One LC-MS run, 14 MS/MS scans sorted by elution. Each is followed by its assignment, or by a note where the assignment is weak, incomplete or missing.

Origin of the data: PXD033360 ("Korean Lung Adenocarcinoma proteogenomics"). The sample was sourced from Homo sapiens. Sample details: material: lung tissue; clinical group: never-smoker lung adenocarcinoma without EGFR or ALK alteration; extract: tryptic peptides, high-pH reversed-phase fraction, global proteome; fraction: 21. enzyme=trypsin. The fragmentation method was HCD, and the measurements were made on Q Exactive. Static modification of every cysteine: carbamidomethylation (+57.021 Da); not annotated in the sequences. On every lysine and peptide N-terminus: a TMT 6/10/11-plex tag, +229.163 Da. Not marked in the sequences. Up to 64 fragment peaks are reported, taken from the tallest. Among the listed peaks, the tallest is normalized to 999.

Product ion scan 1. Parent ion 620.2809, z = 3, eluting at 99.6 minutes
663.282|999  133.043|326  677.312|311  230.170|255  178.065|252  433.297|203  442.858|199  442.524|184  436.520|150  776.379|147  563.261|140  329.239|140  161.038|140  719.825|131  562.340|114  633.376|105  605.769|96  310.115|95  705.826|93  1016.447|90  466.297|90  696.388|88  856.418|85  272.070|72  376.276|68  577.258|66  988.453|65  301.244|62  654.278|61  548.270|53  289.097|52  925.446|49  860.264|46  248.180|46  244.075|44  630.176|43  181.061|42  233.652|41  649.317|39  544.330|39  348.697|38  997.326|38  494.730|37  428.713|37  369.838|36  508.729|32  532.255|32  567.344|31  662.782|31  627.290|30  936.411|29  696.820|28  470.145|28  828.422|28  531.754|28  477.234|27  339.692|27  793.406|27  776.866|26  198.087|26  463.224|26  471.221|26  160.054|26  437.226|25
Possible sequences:
- VHTECCHGDLLEC [90%]
Mods: only the fixed ones | Calculated monoisotopic mass: 1857.8011 Da
Annotation:
- C(cam) immonium, 133.04
- y1-H2O, 161.04
- cleaved tag, 230.17
- b2++, 233.65
- a1, 301.24
- internal HGD, 310.12
- b1, 329.24
- b4-H2O++, 339.69
- b4++, 348.70
- b5++, 428.71
- b2, 466.30
- internal CHGD, 470.15
- b6++, 508.73
- b3, 567.34
- b7++, 577.26
- b8++, 605.77
- b9-H2O++, 654.28
- b9++, 663.28
- b4, 696.39
- b10++, 719.83
- a5, 828.42
- b5, 856.42
- a6, 988.45
- b6, 1016.45

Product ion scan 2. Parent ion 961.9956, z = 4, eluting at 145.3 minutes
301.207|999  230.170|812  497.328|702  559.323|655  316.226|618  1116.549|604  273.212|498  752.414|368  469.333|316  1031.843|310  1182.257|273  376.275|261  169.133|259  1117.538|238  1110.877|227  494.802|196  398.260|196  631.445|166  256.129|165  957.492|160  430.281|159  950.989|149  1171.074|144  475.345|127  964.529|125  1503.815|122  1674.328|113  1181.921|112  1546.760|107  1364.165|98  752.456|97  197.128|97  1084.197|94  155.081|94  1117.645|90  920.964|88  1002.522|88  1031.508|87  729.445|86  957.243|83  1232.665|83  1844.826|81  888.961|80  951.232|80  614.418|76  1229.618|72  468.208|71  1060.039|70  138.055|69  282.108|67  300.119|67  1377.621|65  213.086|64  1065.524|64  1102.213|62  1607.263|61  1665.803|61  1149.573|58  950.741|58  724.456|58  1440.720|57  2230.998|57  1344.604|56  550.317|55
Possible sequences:
- APVPGTPDSLSSGSSRDVQGTDASLDEELDRVK via the M+1 peak [99%]
Mods: only the fixed ones | Calculated monoisotopic mass: 3842.9540 Da
Annotation:
- internal PG, 155.08
- internal PV-CO, 169.13
- internal PV, 197.13
- internal PD, 213.09
- cleaved tag, 230.17
- internal PGT, 256.13
- a1, 273.21
- internal PDS-H2O, 282.11
- internal PDS, 300.12
- b1, 301.21
- y3++, 316.23
- y1, 376.28
- b2, 398.26
- y5++, 430.28
- internal PGTPD, 468.21
- a3, 469.33
- y2, 475.35
- y6++, 494.80
- b3, 497.33
- y7-H2O++, 550.32
- y7++, 559.32
- y3-NH3, 614.42
- y3, 631.45
- a6, 724.46
- y4-NH3, 729.45
- y11++, 752.41
- b6, 752.46
- y14++, 888.96
- b17++, 920.96
- precursor-H2O++++, 957.24
- precursor-NH3++++, 957.49
- b8, 964.53
- y16++, 1002.52
- y27+++, 1031.51
- y27+++ isotope, 1031.84
- y17++, 1060.04
- y29+++, 1084.20
- y30+++, 1116.55
- y7, 1117.65
- y31+++, 1149.57
- b22++, 1171.07
- y32+++, 1181.92
- y32+++ isotope, 1182.26
- y8, 1232.67
- b26++, 1364.17
- y25++, 1440.72
- y11, 1503.82
- y27++, 1546.76
- b30++, 1607.26
- y30-NH3++, 1665.80
- y30++, 1674.33

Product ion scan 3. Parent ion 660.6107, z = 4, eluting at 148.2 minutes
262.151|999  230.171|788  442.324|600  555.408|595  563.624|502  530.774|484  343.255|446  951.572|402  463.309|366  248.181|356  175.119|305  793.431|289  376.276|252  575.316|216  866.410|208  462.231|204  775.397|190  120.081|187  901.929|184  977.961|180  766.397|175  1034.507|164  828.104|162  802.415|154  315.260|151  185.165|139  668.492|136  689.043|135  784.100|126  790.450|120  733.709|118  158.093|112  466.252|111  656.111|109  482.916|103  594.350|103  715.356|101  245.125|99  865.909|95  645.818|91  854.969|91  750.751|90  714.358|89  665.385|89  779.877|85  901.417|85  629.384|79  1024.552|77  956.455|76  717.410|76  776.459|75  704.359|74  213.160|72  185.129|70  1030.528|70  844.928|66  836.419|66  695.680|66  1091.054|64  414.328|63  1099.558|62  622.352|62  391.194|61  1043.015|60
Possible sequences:
- LVIIEGD[Dehydrated]LERTEERAELAESR [60%]
- LVIIE[Dehydrated]GDLERTEERAELAESR [25%]
Annotation (first sequence):
- y1-NH3, 158.09
- y1, 175.12
- internal LA, 185.13
- internal VI-CO, 185.17
- internal VI, 213.16
- cleaved tag, 230.17
- y2-NH3, 245.13
- y2, 262.15
- a1, 315.26
- b1, 343.26
- y3, 391.19
- a2, 414.33
- b2, 442.32
- y4, 462.23
- y8++, 466.25
- y12+++, 482.92
- y9++, 530.77
- b3, 555.41
- y14+++, 563.62
- y5, 575.32
- b14+++, 622.35
- y11++, 645.82
- precursor-H2O++++, 656.11
- b4, 668.49
- b16+++, 689.04
- y18+++, 695.68
- y6, 704.36
- y12-NH3++, 715.36
- b11-NH3++, 717.41
- y20+++, 766.40
- y7, 775.40
- y13-NH3++, 779.88
- b12++, 790.45
- b19+++, 793.43
- y14-NH3++, 836.42
- y14++, 844.93
- b13++, 854.97
- b7, 951.57
- y17-NH3++, 977.96
- b16-NH3++, 1024.55
- y18-NH3++, 1034.51
- y18++, 1043.02
- y19-NH3++, 1091.05
- y19++, 1099.56

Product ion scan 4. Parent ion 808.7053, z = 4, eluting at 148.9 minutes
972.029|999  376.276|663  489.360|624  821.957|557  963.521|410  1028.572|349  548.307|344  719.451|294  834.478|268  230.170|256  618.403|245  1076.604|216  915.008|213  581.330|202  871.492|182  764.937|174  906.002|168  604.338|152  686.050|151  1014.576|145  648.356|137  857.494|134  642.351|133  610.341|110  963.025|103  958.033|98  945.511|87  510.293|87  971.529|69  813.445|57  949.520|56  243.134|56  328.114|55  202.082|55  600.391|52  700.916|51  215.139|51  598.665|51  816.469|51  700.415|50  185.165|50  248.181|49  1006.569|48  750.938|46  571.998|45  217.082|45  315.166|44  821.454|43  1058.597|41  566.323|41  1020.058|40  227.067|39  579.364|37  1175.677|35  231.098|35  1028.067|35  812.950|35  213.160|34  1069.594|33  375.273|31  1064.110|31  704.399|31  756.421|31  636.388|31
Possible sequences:
- KWRVENQENVSNLVIEDTELK via the M+1 peak [99%]
Mods: only the fixed ones | Calculated monoisotopic mass: 3229.7915 Da
Annotation:
- internal LV-CO, 185.17
- internal SN, 202.08
- internal LV, 213.16
- internal IE-CO, 215.14
- internal DT, 217.08
- cleaved tag, 230.17
- internal TE, 231.10
- internal IE, 243.13
- internal SNL, 315.17
- y1, 376.28
- y2, 489.36
- b8+++, 510.29
- b9+++, 548.31
- b5++, 579.36
- b10+++, 581.33
- y3-H2O, 600.39
- b11+++, 610.34
- y3, 618.40
- b6++, 636.39
- b12+++, 648.36
- b13+++, 686.05
- b7++, 700.42
- b7++ isotope, 700.92
- y4, 719.45
- b8-NH3++, 756.42
- b8++, 764.94
- b9-H2O++, 812.95
- b9-NH3++, 813.45
- y5-H2O, 816.47
- b9++, 821.96
- y5, 834.48
- b10++, 871.49
- b11-H2O++, 906.00
- b11++, 915.01
- y6-H2O, 945.51
- b12-H2O++, 963.03
- y6, 963.52
- y15-H2O++, 971.53
- b12++, 972.03
- b13-NH3++, 1020.06
- b13++, 1028.57
- y7-H2O, 1058.60
- b14-NH3++, 1069.59
- y7, 1076.60
- y8, 1175.68

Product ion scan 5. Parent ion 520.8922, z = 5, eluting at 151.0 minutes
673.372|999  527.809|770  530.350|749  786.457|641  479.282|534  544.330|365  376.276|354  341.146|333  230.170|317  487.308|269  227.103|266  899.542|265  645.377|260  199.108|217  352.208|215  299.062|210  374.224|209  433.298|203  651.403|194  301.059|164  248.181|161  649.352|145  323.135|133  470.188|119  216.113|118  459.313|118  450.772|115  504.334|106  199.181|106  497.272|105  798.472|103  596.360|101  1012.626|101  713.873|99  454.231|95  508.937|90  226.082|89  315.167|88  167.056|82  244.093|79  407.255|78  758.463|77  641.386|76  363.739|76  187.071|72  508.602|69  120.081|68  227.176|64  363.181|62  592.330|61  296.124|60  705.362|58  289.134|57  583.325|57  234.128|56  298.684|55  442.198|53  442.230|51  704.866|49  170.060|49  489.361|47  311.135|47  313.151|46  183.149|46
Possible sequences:
- SGLGELILPENEP[Oxidation]GSSIMPGK via the M+1 peak [55%]
- SGLGELILPENEPGSSIM[Oxidation]PGK via the M+1 peak [30%]
- something unlisted [15%]
Annotation (first sequence):
- cleaved tag, 230.17
- internal PEN-H2O, 323.14
- internal PEN, 341.15
- b2, 374.22
- y1, 376.28
- y2, 433.30
- internal LPEN, 454.23
- a3, 459.31
- internal PENE, 470.19
- b3, 487.31
- y3, 530.35
- b4, 544.33
- a5, 645.38
- b5, 673.37
- a6, 758.46
- b6, 786.46
- b7, 899.54
- b8, 1012.63

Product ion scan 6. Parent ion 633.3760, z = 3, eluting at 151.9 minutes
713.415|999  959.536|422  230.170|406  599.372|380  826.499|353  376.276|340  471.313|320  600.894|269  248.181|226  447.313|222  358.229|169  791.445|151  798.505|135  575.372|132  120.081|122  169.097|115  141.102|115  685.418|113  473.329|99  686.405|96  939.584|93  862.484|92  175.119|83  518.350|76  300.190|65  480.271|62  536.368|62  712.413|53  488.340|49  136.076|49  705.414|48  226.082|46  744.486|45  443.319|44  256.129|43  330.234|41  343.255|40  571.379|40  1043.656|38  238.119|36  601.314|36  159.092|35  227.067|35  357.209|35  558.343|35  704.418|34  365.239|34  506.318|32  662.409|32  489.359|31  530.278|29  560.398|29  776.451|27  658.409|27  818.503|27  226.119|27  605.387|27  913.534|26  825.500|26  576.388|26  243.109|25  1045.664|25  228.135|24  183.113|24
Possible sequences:
- GALQNIIPAST[Formyl]GAAK [80%]
- GALQNIIPAS[Formyl]TGAAK [10%]
Annotation (first sequence):
- internal PA-CO, 141.10
- internal PA, 169.10
- internal NI, 228.14
- cleaved tag, 230.17
- internal PAS-H2O, 238.12
- internal QN, 243.11
- internal PAS, 256.13
- a2, 330.23
- b2, 358.23
- y1, 376.28
- a3, 443.32
- y2, 447.31
- b3, 471.31
- y8++, 480.27
- y3, 518.35
- y4-NH3, 558.34
- a4, 571.38
- y4, 575.37
- b4, 599.37
- a5, 685.42
- y5-H2O, 686.41
- y5, 704.42
- b5, 713.42
- y6, 791.45
- a6, 798.51
- b6, 826.50
- y7, 862.48
- b7, 939.58
- y8, 959.54

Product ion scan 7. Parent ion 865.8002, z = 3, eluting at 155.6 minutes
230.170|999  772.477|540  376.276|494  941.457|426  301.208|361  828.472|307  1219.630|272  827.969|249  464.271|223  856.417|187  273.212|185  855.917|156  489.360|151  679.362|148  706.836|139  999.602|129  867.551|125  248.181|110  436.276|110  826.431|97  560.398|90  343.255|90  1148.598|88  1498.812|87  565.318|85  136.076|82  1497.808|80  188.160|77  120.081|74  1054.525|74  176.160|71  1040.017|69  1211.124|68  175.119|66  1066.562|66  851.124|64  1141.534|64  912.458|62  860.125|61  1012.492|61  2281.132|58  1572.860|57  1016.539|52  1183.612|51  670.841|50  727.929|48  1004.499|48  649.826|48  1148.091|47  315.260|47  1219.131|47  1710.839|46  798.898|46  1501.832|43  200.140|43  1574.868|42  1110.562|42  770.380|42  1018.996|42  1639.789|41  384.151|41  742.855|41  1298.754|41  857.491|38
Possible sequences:
- AYTNFDAERDALNIE[Dehydrated]TAIK [65%]
- AYTNFDAERDALNIET[Dehydrated]AIK [20%]
Annotation (first sequence):
- F immonium, 120.08
- Y immonium, 136.08
- cleaved tag, 230.17
- a1, 273.21
- b1, 301.21
- y1, 376.28
- a2, 436.28
- b2, 464.27
- y2, 489.36
- y3, 560.40
- b3, 565.32
- b4, 679.36
- b10++, 706.84
- y11++, 727.93
- y5, 772.48
- b12++, 798.90
- b5, 826.43
- y13++, 827.97
- y13++ isotope, 828.47
- b13++, 855.92
- b13++ isotope, 856.42
- precursor-NH3+++, 860.13
- y6-H2O, 867.55
- b14++, 912.46
- b6, 941.46
- y7, 999.60
- b7, 1012.49
- y17++, 1066.56
- b18++, 1110.56
- b8, 1141.53
- y18++, 1148.09
- y18++ isotope, 1148.60
- y10, 1298.75
- b13, 1710.84

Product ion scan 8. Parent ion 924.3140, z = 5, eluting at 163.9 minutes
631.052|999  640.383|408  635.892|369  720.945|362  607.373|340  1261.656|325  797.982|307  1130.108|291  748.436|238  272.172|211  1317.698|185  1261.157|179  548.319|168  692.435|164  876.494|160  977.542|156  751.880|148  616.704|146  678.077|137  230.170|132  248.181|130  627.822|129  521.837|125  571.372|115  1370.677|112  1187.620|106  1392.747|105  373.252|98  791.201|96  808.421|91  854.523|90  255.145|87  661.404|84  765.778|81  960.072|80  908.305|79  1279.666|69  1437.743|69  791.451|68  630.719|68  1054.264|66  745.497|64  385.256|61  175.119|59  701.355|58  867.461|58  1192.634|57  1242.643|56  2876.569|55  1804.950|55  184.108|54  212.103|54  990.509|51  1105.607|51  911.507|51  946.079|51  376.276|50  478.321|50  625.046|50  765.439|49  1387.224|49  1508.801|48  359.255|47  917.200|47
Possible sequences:
- TGKPLSVELGPGIM[Oxidation]GAIFDGIQRPLSDISSQTQSIYIPR via the M+1 peak [95%]
Mods: oxidation on M14 | Calculated monoisotopic mass: 4615.5089 Da
Annotation:
- y1, 175.12
- internal GPG, 212.10
- cleaved tag, 230.17
- y2-NH3, 255.15
- y2, 272.17
- b3++, 373.25
- y3, 385.26
- b5++, 478.32
- b6++, 521.84
- y4, 548.32
- b7++, 571.37
- b8++, 635.89
- y5, 661.40
- b9++, 692.44
- b10++, 720.95
- b3, 745.50
- y6, 748.44
- b12++, 797.98
- b13++, 854.52
- y7, 876.49
- y8, 977.54
- y9, 1105.61
- y20++, 1130.11
- y21++, 1187.62
- y10, 1192.63
- y22++, 1261.16
- y11-H2O, 1261.66
- y11, 1279.67
- y23++, 1317.70
- y12, 1392.75
- y16, 1804.95

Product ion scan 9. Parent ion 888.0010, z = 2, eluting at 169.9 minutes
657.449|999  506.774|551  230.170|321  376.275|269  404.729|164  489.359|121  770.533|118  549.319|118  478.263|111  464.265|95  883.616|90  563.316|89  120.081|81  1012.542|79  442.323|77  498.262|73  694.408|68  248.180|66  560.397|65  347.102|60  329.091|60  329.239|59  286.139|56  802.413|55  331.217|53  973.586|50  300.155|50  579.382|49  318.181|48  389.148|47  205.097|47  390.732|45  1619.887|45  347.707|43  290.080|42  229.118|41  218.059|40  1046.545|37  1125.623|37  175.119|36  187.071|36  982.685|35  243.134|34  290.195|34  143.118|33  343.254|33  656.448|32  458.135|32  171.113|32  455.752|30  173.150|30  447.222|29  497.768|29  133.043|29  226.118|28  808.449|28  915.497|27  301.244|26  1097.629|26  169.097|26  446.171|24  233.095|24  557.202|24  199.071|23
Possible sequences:
- TIQN[Deamidated]DIMLLQLSR [25%]
- TIQ[Deamidated]NDIMLLQLSR [20%]
- something unlisted [55%]
Annotation (first sequence):
- y1, 175.12
- cleaved tag, 230.17
- b1, 331.22
- b5, 802.41
- b6, 915.50
- y8, 973.59
- b7, 1046.55

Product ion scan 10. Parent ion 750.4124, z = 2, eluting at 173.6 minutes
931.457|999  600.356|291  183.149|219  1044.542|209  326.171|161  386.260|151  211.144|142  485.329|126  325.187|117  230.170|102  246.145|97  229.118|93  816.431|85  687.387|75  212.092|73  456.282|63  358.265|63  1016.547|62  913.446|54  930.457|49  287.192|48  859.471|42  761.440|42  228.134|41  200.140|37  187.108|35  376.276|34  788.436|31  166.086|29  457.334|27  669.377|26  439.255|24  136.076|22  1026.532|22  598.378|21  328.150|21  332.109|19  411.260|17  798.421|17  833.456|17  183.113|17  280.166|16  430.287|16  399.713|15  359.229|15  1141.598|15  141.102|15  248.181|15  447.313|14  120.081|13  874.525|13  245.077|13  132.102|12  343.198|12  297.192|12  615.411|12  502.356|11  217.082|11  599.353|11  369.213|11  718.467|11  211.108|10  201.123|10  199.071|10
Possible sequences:
- GVVDSEDLPLNI [80%]
- GVVDSEDIPLNL [15%]
Annotation (first sequence):
- y1, 132.10
- internal LP-CO, 183.15
- internal SE-H2O, 199.07
- internal LP, 211.14
- internal SE, 217.08
- y2-H2O, 228.13
- y2-NH3, 229.12
- cleaved tag, 230.17
- internal ED, 245.08
- y2, 246.15
- b1, 287.19
- internal PLN, 325.19
- internal DLP, 326.17
- internal DSE, 332.11
- a2, 358.27
- y3, 359.23
- b2, 386.26
- y4-NH3, 439.26
- y4, 456.28
- a3, 457.33
- b3, 485.33
- b4, 600.36
- b5-H2O, 669.38
- b5, 687.39
- a6, 788.44
- b6-H2O, 798.42
- b6, 816.43
- b7-H2O, 913.45
- b7, 931.46
- a8, 1016.55
- b8-H2O, 1026.53
- b8, 1044.54
- b9, 1141.60

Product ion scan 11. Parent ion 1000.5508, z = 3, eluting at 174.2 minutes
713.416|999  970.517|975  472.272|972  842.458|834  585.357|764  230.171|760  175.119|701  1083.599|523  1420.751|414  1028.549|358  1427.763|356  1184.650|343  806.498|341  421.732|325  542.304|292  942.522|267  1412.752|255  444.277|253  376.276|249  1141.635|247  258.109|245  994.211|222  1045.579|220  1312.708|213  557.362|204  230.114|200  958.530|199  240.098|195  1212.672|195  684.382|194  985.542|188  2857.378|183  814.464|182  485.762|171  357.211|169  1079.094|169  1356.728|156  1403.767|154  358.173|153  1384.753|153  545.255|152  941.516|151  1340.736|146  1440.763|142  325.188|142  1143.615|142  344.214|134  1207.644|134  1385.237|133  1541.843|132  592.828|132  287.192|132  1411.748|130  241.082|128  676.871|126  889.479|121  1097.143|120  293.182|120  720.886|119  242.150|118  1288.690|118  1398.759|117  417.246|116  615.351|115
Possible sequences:
- GGQLQEQLTQQLSQALSSAVAGRLER via the M+2 peak [90%]
- GGQLQEQLTQQLSQ[Deamidated]ALSSAVAGRLER via the M+1 peak [5%]
Mods: only the fixed ones | Calculated monoisotopic mass: 2996.6206 Da
Annotation (first sequence):
- y1, 175.12
- internal TQ, 230.11
- cleaved tag, 230.17
- internal QE-H2O, 240.10
- internal QL, 242.15
- internal QE, 258.11
- b1, 287.19
- b2, 344.21
- internal TQQ, 358.17
- y3, 417.25
- a3, 444.28
- b3, 472.27
- a4, 557.36
- b4, 585.36
- y12++, 615.35
- y6-NH3, 684.38
- b5, 713.42
- a6, 814.46
- b6, 842.46
- y9-NH3, 941.52
- a7, 942.52
- b7, 970.52
- precursor-NH3+++, 994.21
- y10-NH3, 1028.55
- y10, 1045.58
- b8, 1083.60
- y11-NH3, 1141.64
- b9, 1184.65
- y12-NH3, 1212.67
- b10, 1312.71
- y13-NH3, 1340.74
- y14-NH3, 1427.76
- b11, 1440.76

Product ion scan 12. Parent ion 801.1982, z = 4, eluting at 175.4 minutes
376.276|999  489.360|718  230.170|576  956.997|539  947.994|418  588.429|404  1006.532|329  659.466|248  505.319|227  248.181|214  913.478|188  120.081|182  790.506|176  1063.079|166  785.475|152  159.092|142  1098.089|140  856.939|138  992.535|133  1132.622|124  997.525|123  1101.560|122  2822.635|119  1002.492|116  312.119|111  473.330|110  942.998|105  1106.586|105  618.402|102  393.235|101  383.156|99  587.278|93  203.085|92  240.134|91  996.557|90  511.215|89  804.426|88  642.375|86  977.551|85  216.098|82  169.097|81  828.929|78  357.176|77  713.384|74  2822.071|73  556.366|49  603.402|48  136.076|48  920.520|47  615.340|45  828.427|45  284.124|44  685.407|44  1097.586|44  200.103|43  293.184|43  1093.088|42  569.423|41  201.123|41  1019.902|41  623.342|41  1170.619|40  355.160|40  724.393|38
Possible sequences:
- YVMTTTTLERTEGLSVLSQAMAVIK via the M+1 peak [99%]
Mods: only the fixed ones | Calculated monoisotopic mass: 3199.7602 Da
Annotation:
- Y immonium, 136.08
- internal QA, 200.10
- internal LS, 201.12
- internal AM, 203.09
- internal SQ, 216.10
- cleaved tag, 230.17
- y1, 376.28
- b1, 393.24
- y2, 489.36
- y3, 588.43
- b3, 623.34
- y4, 659.47
- b10++, 713.38
- b4, 724.39
- y5, 790.51
- b12++, 828.43
- b12++ isotope, 828.93
- b13++, 856.94
- b14++, 913.48
- b15-H2O++, 947.99
- b15++, 957.00
- b16-H2O++, 997.53
- b16++, 1006.53
- b17++, 1063.08
- b18-H2O++, 1097.59
- b18-H2O++ isotope, 1098.09
- b18++, 1106.59
- b19++, 1170.62

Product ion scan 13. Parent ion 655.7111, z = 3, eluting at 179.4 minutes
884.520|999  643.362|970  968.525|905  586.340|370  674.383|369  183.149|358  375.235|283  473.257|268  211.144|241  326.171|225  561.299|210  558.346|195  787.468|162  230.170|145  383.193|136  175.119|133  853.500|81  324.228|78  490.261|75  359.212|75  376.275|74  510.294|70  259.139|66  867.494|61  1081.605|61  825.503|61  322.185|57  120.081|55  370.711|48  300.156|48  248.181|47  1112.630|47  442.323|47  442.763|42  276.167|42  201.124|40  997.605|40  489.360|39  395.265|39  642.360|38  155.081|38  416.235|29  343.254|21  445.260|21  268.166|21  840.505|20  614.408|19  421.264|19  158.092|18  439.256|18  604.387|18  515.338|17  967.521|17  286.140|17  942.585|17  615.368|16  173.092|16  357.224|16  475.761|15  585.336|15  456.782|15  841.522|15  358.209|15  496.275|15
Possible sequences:
- EGGLGPLN[Deamidated]IPLLADVTR [99%]
Mods: deamidation on N8 | Calculated monoisotopic mass: 1964.1145 Da
Annotation:
- internal GP, 155.08
- y1-NH3, 158.09
- y1, 175.12
- internal PL-CO, 183.15
- internal VT, 201.12
- internal PL, 211.14
- cleaved tag, 230.17
- y2-NH3, 259.14
- internal LGP, 268.17
- y2, 276.17
- internal ADV, 286.14
- internal LAD, 300.16
- internal IPL, 324.23
- internal PLN[Deamidated], 326.17
- y3-H2O, 357.22
- y3-NH3, 358.21
- b1, 359.21
- y3, 375.24
- internal GPLN[Deamidated], 383.19
- internal PLLA, 395.27
- b2, 416.24
- internal PLN[Deamidated]I, 439.26
- y8++, 442.76
- a3, 445.26
- b3, 473.26
- y4, 490.26
- internal PLLAD, 510.29
- a4, 558.35
- y5, 561.30
- b4, 586.34
- a5, 615.37
- b5, 643.36
- y6, 674.38
- y7, 787.47
- a7, 825.50
- b7, 853.50
- y8-NH3, 867.49
- y8, 884.52
- b8, 968.53
- y9, 997.61
- b9, 1081.61
- y10, 1112.63

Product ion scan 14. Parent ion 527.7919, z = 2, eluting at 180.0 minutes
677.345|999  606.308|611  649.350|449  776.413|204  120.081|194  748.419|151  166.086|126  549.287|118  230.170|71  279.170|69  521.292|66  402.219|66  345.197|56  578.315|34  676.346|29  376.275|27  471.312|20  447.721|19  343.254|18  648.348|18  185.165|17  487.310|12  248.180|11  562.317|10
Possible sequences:
- DGFGAVLF [99%]
Mods: only the fixed ones | Calculated monoisotopic mass: 1053.5698 Da
Annotation:
- F immonium, 120.08
- y1, 166.09
- cleaved tag, 230.17
- y2, 279.17
- b1, 345.20
- b2, 402.22
- a3, 521.29
- b3, 549.29
- a4, 578.32
- b4, 606.31
- a5, 649.35
- b5, 677.35
- a6, 748.42
- b6, 776.41